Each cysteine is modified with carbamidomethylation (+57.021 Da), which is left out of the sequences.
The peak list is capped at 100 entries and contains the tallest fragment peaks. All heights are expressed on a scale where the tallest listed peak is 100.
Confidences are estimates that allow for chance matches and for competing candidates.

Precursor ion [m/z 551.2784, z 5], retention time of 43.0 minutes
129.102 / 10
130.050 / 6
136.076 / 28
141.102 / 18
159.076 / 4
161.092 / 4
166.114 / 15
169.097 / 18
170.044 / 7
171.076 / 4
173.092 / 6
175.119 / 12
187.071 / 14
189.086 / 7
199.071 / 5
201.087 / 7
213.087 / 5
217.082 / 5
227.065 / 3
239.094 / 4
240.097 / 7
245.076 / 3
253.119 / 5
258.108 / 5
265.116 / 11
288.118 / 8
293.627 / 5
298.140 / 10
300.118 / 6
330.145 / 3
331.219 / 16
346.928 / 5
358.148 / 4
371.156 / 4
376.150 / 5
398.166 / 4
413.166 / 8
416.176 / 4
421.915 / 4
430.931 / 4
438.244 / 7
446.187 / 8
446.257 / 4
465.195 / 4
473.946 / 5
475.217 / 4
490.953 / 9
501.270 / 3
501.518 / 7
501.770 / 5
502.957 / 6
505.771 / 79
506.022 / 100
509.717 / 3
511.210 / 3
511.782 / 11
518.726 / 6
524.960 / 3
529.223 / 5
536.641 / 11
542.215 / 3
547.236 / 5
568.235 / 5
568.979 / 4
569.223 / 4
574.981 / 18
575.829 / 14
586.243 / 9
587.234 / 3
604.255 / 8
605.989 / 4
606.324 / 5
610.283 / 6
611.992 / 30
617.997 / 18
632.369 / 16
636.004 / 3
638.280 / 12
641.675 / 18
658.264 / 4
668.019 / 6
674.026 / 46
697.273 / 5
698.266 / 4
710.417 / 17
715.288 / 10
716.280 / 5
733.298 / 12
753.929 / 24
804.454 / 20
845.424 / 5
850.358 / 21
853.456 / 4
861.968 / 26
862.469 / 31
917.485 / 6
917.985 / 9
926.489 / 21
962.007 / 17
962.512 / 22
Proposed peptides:
#1 TSEQTGEPAEDTSGVIKMAVKFDRR | 0.99
Modified residues: none
Chemical formula: C115H190N34O42S
Precursor mass error: +2.1 ppm
Intensity explained: 57%
Bond coverage: 17 of 24
Taxon: Homo sapiens
Assignments: internal PA-CO 141.102, internal TG 159.076, a2 161.092, y2++ 166.114, internal PA 169.097, b2-H2O 171.076, internal AE-CO 173.092, y1 175.119, internal GE 187.071, b2 189.086, internal SE-H2O 199.071, internal AE 201.087, internal SE 217.082, internal ED-H2O 227.065, internal EQ-H2O 240.097, internal ED 245.076, internal EQ 258.108, internal TGE 288.118, internal EPA 298.140, b3-H2O 300.118, y2 331.219, internal PAED 413.166, internal EQTG 416.176, y10+++ 421.915, b4 446.187, y7++ 446.257, y12+++ 473.946, y13+++ 502.957, y8++ 511.782, b5-H2O 529.223, y14+++ 536.641, b5 547.236, y15+++ 574.981, y9++ 575.829, b6-H2O 586.243, b6-NH3 587.234, b6 604.255, y16+++ 617.997, y10++ 632.369, y17+++ 641.675, y18+++ 674.026, y12++ 710.417, b7-H2O 715.288, b7 733.298, y13++ 753.929, y14++ 804.454, y15-NH3++ 853.456, y15++ 861.968, y15++ M+1 862.469, y16-H2O++ 917.485, y16-H2O++ M+1 917.985, y16++ 926.489, y17++ 962.007, y17++ M+1 962.512

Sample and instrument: Taxonomy: Homo sapiens. Protease: trypsin. Which fragmentation method? HCD.